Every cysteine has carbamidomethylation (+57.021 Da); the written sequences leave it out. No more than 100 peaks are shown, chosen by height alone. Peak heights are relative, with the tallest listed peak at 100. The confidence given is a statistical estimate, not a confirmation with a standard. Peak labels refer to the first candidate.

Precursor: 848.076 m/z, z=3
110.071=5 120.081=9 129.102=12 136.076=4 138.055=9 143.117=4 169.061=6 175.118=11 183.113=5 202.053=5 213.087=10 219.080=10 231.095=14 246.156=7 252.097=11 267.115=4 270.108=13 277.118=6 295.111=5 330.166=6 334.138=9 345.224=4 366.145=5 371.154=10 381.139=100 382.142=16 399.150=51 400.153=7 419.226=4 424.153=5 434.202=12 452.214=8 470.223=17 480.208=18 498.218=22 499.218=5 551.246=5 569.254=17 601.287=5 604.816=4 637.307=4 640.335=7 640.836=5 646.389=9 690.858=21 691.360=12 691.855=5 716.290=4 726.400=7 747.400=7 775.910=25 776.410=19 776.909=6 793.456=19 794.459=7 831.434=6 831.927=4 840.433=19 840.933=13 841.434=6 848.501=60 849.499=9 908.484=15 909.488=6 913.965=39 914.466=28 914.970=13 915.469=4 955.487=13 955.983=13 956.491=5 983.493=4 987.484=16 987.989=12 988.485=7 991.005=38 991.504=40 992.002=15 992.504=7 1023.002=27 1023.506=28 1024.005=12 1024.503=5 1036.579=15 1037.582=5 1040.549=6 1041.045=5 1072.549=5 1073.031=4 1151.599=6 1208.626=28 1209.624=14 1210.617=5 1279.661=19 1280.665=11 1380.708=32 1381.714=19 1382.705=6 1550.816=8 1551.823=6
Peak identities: y1 +R (175.118), y2 +A (246.156), y3 +V (345.224), y6 +STL (646.389), y7 +F (793.456), y8 +D (908.484), y9 +K (1036.579), y10 +D (1151.599), y11 +G (1208.626), y11++ (604.816), y12 +A (1279.661), y12++ (640.335), y13 +T (1380.708), y13++ (690.858), y14++ +I (747.400), y15 +G (1550.816), y15++ (775.910), y16++ +E (840.433), y17++ +F (913.965), y18++ +M[+15.9949] (987.484), y19++ +A (1023.002), b2 +[-17.0265]-QG (169.061), b3 +T (270.108), b4 +E (399.150), b5 +V (498.218), b6 +A (569.254), b7 +M[+15.9949] (716.290), y16-H2O++ (831.434), y18-CH4SO++ (955.487), y19-CH4SO++ (991.005), b3-H2O (252.097), b4-H2O (381.139), b5-H2O (480.208), b6-H2O (551.246), a4 (371.154), a5 (470.223), int. TE-H2O (213.087), int. AM[+15.9949] (219.080), int. TE (231.095), int. M[+15.9949]F-CO (267.115), int. FE (277.118), int. M[+15.9949]F (295.111), int. TEV (330.166), int. FEG (334.138), int. AM[+15.9949]F (366.145), int. M[+15.9949]FE (424.153), imm(F) (120.081), b4-H2O isotope (382.142), b4 isotope (400.153), b5 isotope (499.218), y12++ isotope (640.836), y13++ isotope (691.360), y15++ isotope (776.410), y15++ 2nd isotope (776.909), y7 isotope (794.459), y16++ isotope (840.933), y16++ 2nd isotope (841.434), y8 isotope (909.488), y17++ isotope (914.466), y17++ 2nd isotope (914.970), y17++ 3rd isotope (915.469), y18-CH4SO++ isotope (955.983), y18-CH4SO++ 2nd isotope (956.491), y18++ isotope (987.989), y18++ 2nd isotope (988.485), y19-CH4SO++ isotope (991.504), y19-CH4SO++ 2nd isotope (992.002), y19-CH4SO++ 3rd isotope (992.504), y19++ isotope (1023.506), y19++ 2nd isotope (1024.005), y19++ 3rd isotope (1024.503), y9 isotope (1037.582), y11 isotope (1209.624), y11 2nd isotope (1210.617), y12 isotope (1280.665), y13 isotope (1381.714), y15 isotope (1551.823)
Plausible peptides:
#1 [-17.0265]-QGTEVAM[+15.9949]FEGITAGDKDFSTLVAR [99%]
Modifications: cyclisation to pyroglutamate on the N-terminus and oxidation on M7
Intensity explained: 85%
Bonds covered: 20 of 23

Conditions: Enzyme used for proteolysis: trypsin. Precursors were fragmented using HCD; instrument: Q Exactive.